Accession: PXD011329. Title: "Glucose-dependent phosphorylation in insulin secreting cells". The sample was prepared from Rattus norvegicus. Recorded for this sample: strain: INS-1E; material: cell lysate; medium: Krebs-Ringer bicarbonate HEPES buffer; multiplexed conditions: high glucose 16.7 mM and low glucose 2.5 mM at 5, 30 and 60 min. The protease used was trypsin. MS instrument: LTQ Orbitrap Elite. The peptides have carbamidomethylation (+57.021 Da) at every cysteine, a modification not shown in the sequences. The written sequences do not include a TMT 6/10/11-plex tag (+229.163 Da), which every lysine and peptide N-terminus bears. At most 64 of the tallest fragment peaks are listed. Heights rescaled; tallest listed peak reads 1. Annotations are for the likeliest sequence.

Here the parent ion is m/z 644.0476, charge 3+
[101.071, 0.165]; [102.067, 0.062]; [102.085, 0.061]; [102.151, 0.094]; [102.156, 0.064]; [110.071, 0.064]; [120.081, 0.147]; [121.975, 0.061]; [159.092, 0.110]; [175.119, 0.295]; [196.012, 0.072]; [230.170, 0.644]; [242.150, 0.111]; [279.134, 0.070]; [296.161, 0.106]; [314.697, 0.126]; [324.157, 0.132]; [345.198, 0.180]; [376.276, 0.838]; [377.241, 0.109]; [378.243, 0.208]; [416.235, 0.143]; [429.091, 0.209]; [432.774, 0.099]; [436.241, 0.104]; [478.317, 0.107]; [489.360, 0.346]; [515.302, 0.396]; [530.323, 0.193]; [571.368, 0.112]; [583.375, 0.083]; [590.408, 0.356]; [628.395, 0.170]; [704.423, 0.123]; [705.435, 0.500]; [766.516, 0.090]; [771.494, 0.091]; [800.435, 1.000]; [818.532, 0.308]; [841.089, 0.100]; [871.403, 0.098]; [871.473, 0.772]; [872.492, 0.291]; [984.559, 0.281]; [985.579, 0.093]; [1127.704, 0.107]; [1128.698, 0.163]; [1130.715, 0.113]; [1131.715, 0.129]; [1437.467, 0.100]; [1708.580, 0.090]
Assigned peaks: y1 +K (376.276), y2 +L (489.360), y3 +T (590.408), y4 +D (705.435), b2 +GE (416.235), b3 +V (515.302), b6 +LGD (800.435), b7 +A (871.473), b8 +L (984.559), int LQ (242.150), Imm-Q (101.071), cleaved tag (230.170)
Leading candidate: GEVLGDALQLDTLK (near certain, 99%)
Mods: only the fixed ones
Molecular formula: C80[13C]8H150N18[15N]2O27
Calculated monoisotopic mass: 1929.1188 Da
Error: +1.1 ppm
Bond coverage: 9 of 13
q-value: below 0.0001
Protein: Nuclear mitotic apparatus protein 1 (Numa1, F1LW91)
Location: 404-417
Species: Rattus norvegicus
Residues whose order the peaks leave open: G1-E2, L4-D6, Q9-L10